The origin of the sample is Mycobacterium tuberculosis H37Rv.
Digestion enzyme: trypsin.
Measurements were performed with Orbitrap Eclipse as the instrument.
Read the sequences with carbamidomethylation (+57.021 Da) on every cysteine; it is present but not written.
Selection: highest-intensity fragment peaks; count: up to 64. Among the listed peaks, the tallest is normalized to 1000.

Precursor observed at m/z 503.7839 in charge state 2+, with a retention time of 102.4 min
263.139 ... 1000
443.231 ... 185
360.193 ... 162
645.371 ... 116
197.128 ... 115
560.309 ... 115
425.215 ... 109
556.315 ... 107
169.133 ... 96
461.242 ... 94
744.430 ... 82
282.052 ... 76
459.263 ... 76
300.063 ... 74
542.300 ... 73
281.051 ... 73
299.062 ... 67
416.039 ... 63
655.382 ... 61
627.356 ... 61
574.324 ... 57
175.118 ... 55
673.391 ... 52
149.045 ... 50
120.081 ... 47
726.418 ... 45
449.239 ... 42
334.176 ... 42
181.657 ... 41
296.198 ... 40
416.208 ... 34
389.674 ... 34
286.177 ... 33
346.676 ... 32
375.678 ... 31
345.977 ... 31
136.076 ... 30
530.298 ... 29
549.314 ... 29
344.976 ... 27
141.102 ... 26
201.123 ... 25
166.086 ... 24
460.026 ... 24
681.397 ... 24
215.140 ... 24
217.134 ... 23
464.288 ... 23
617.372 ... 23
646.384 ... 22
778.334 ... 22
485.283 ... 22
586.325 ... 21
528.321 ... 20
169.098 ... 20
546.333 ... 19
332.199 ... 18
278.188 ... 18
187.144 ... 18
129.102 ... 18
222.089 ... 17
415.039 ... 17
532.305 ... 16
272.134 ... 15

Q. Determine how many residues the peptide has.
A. Length: 9 residues.

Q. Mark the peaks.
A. y_1+ (166.086), y_2+ (263.139), y_3+ (334.176), b_2+ (197.128), b_3+ (296.198), b_4+ (459.263), b_5+ (560.309), b_6+ (673.391), b_7+ (744.430), y_5-H2O+ (530.298), b_3-H2O+ (278.188), b_5-H2O+ (542.300), b_6-H2O+ (655.382), b_7-H2O+ (726.418), a_2+ (169.133), int AP-CO (141.102), int AP (169.098), int TI-CO (187.144), int TI (215.140), int TIA (286.177), int PVY (360.193), int YTIA (449.239), int PVYT (461.242), int PVYTI (574.324), Imm-F (120.081), Imm-Y (136.076)

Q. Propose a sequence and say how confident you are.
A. {"VPVYTIAPF": "secure"}

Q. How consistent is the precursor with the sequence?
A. The calculated m/z is 503.7840, so the error is -0.3 ppm.